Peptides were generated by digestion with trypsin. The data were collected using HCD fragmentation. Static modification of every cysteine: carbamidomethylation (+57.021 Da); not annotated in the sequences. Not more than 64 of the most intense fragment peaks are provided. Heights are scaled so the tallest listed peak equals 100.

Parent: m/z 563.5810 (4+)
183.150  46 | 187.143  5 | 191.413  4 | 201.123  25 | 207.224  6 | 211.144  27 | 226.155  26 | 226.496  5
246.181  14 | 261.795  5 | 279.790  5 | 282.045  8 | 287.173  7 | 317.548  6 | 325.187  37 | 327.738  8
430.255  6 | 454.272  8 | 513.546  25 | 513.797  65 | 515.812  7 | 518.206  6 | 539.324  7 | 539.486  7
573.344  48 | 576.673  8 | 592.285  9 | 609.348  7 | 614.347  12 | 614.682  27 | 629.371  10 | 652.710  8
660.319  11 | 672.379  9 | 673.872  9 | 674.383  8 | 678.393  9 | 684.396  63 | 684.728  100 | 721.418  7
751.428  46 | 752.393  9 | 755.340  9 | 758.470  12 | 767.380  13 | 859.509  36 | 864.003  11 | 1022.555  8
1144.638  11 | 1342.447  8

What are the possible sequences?
SLPLNPKPFLN[Deamidated]GLTGKPVMVK (firm)

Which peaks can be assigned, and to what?
b(2) at 201.123 | y(2) at 246.181 | y(5)++ at 287.173 | internal PLN at 325.187 | y(8)++ at 430.255 | y(19)++++ at 513.546 | y(5) at 573.344 | y(17)+++ at 614.347 | y(12)++ at 629.371 | y(19)+++ at 684.396 | y(19)+++ 13C at 684.728 | y(14)++ at 751.428 | y(7) at 758.470 | y(8) at 859.509 | y(16)++ at 864.003 | y(11) at 1144.638